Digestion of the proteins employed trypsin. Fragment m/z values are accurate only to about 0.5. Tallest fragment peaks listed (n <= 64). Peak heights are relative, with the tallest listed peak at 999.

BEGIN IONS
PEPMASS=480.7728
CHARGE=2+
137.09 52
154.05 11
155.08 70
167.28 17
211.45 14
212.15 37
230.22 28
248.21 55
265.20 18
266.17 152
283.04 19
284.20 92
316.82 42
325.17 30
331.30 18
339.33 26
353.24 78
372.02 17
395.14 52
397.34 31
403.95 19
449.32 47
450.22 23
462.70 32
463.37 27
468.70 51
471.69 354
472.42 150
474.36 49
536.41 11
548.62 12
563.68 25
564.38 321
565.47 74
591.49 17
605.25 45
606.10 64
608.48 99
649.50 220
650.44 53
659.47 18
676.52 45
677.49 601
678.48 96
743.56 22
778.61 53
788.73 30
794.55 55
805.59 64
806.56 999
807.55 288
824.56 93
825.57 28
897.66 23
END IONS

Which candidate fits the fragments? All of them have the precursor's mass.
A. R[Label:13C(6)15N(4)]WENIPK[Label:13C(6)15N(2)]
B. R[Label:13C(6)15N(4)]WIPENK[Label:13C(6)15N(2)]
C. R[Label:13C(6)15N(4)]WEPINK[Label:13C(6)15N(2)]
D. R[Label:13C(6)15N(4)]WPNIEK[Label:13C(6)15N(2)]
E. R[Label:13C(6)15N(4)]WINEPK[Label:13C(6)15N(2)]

R[Label:13C(6)15N(4)]WPNIEK[Label:13C(6)15N(2)], choice D.

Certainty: near certain, 99%
What each peak is: 155.08: y1; 284.20: y2; 397.34: y3; 608.48: y5; 794.55: y6; 353.24: b2; 564.38: b4; 677.49: b5; 806.56: b6; 266.17: y2-H2O; 659.47: b5-H2O; 649.50: a5; 778.61: a6; 471.69: p-H2O++; 565.47: b4 isotope; 678.48: b5 isotope; 807.55: b6 isotope